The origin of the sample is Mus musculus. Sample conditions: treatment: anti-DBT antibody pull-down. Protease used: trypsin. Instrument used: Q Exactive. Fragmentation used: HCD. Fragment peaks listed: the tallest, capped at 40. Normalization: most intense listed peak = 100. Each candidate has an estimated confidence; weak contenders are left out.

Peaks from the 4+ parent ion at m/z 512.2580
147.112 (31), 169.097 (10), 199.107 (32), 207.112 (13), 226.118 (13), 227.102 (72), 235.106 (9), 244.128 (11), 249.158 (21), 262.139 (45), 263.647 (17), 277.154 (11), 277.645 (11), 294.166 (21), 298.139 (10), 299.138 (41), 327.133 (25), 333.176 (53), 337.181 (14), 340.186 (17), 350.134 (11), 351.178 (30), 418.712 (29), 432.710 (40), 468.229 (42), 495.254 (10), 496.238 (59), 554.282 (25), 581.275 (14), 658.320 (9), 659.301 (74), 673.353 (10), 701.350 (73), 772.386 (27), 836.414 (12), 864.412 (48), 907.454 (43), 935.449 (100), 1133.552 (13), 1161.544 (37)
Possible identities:
1. RHPYFYAPELLYYAN[+0.9840]K, 99%
Chemical formula: C100H136N22O25
Theoretical neutral mass: 2045.0047 Da
Mass error: -0.9 ppm
Intensity explained: 92%
Cleavages seen: 12 of 15
Protein's organism: Bos taurus
Residues the ladder does not order: R1-H2, P3-Y4, P8-E9
Ion assignments:
147.112 → y1 +K
262.139 → y2 +N[+0.9840]
333.176 → y3 +A
496.238 → y4 +Y
659.301 → y5 +Y
772.386 → y6 +L
294.166 → b2 +RH
554.282 → b4 +PY
277.645 → b4++
701.350 → b5 +F
351.178 → b5++
864.412 → b6 +Y
432.710 → b6++
935.449 → b7 +A
468.229 → b7++
1161.544 → b9 +PE
581.275 → b9++
244.128 → y2-H2O
673.353 → a5
836.414 → a6
907.454 → a7
1133.552 → a9
169.097 → int. AP
199.107 → int. PE-CO
207.112 → int. YA-CO
227.102 → int. PE
235.106 → int. YA
249.158 → int. LY-CO
277.154 → int. LY
298.139 → int. APE
299.138 → int. YY-CO
327.133 → int. YY
340.186 → int. PEL
350.134 → int. YAN[+0.9840]